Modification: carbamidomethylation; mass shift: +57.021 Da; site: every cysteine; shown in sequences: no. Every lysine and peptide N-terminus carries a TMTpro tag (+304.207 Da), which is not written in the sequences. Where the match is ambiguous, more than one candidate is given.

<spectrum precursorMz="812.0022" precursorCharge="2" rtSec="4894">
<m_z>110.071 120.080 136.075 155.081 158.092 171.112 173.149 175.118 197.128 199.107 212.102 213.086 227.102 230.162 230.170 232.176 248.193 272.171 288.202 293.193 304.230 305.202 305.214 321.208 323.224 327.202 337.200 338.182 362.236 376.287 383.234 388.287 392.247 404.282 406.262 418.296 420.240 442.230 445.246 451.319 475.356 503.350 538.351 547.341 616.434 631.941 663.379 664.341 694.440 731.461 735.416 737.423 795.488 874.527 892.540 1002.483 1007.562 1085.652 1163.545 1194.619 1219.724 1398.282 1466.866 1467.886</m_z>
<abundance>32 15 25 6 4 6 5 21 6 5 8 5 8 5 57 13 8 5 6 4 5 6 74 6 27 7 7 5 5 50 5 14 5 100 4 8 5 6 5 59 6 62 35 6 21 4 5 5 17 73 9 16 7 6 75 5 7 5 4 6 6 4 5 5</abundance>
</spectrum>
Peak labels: 451.319 (y1 +K); 538.351 (y2 +S); 694.440 (y4 +GV); 795.488 (y5 +T); 892.540 (y6 +P); 1007.562 (y7 +D); 1219.724 (y9 +VL); 404.282 (b1 +V); 503.350 (b2 +V); 616.434 (b3 +L); 731.461 (b4 +D); 1085.652 (b8); 874.527 (y6-H2O); 376.287 (a1); 475.356 (a2); 171.112 (int PT-CO); 199.107 (int PT); 213.086 (int DP); 442.230 (int PTGVS); 305.214 (intact tag)
Shortlist:
1. VVLDPTGVSK (firm)
Mods: only the fixed ones | Calculated mass: 1621.9900 Da | Share of listed intensity explained: 60% | Organism: Mus musculus | Measured neutral mass: 1621.990 Da | Order not fixed by the main ion series: G7-V8

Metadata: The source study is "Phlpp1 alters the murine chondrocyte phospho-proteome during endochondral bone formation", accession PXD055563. The specimen is from Mus musculus. Recorded for this sample: material: chondrocytes; extract: total protein (unenriched); fraction: 01. The peptides come from proteins digested with trypsin. For these measurements the instrument was Orbitrap Fusion Lumos.